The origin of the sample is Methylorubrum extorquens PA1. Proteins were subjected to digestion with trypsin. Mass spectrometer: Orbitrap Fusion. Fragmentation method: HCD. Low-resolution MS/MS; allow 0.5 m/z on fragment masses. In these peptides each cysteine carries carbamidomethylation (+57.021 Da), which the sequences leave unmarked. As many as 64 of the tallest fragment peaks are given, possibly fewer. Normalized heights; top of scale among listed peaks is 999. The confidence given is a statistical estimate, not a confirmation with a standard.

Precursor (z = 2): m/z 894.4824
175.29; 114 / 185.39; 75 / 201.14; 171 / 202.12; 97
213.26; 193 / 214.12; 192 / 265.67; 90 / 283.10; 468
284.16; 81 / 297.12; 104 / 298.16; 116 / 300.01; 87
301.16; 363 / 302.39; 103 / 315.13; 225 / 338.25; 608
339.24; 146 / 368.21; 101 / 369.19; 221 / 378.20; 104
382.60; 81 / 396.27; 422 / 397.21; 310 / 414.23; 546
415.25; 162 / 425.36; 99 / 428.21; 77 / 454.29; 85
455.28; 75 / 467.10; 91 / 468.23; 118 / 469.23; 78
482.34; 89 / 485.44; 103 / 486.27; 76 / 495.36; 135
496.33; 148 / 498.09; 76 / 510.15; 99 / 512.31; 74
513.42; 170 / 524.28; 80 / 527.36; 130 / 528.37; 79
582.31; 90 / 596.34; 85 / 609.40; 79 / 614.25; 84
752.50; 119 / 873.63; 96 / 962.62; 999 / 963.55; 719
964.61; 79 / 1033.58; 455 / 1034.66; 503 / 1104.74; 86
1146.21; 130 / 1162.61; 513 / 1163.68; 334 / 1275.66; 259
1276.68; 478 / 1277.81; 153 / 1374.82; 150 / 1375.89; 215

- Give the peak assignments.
  y1 +R (175.29), y2 +Y (338.25), y4 +ED (582.31), y6 +GL (752.50), y8 +PI (962.62), y9 +A (1033.58), y10 +E (1162.61), y11 +L (1275.66), y12 +V (1374.82), b2 +VN (214.12), b3 +S (301.16), b4 +L (414.23), b5 +V (513.42), b3-H2O (283.10), b4-H2O (396.27), b5-H2O (495.36), b5-NH3 (496.33), b6-NH3 (609.40), a5 (485.44), b4 isotope (415.25), y8 isotope (963.55), y10 isotope (1163.68)

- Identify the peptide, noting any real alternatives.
  VNSLVLEAPIGLEDYR (0.99)